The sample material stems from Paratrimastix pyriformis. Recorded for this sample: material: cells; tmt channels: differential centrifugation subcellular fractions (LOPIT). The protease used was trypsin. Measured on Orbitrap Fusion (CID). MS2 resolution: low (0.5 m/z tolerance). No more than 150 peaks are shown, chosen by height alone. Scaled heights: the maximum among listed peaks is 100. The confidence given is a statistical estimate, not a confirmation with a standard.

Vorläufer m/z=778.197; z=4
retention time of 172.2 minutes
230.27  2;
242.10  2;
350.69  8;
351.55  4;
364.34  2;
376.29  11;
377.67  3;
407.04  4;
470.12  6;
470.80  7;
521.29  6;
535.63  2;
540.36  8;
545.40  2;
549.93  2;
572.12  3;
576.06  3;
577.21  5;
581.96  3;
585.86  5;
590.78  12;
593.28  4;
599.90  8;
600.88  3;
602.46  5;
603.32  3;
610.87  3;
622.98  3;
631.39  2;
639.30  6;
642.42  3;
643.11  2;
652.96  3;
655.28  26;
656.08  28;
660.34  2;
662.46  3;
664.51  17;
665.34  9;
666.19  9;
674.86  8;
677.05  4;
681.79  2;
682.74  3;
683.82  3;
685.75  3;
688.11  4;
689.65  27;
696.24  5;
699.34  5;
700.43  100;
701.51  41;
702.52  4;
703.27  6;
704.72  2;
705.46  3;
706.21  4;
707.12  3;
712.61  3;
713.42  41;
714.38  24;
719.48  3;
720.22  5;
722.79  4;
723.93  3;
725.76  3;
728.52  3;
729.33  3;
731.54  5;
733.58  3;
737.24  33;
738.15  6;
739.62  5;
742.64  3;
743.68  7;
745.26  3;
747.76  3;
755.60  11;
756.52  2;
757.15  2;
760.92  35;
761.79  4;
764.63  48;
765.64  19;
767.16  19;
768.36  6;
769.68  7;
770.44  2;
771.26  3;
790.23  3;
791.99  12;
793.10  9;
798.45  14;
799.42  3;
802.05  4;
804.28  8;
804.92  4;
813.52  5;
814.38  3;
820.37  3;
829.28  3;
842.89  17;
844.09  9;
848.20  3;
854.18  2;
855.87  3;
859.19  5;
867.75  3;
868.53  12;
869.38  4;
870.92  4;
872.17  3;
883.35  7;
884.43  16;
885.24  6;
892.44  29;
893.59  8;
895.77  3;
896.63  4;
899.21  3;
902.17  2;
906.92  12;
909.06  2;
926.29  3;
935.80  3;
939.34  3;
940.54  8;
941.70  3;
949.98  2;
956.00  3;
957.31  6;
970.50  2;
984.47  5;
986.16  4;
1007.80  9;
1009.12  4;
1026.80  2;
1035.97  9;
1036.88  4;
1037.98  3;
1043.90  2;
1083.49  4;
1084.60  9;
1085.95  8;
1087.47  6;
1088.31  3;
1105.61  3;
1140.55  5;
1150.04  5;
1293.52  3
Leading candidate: [TMT6plex]-ADLILIATGTEVTPC[Carbamidomethyl]VEAAAALPNLK[TMT6plex] [0.99]
PTMs: a TMT 6/10/11-plex tag on the N-terminus, carbamidomethylation on C15 and a TMT 6/10/11-plex tag on K26 | Intensity explained: 29% | Bonds covered: 10 of 25 | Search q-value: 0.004 | From protein: transketolase (PAPYR_458, A0ABQ8UYJ8) | Position in protein: 728-753 | Taxon: Paratrimastix pyriformis | Precursor neutral mass: 3108.759 Da
Peaks accounted for: y1 376.29 | y4 700.43 | y5 813.52 | y13^2 791.99 | y14^2 842.89 | y15^2 892.44 | y18^2 1035.97 | b4 642.42 | b6 868.53 | b10^2 599.90 | b11^2 664.51 | b13^2 764.63 | b13-H2O^2 or b5 755.60 | y4+i 701.51 | y5+i 814.38 | b6+i 869.38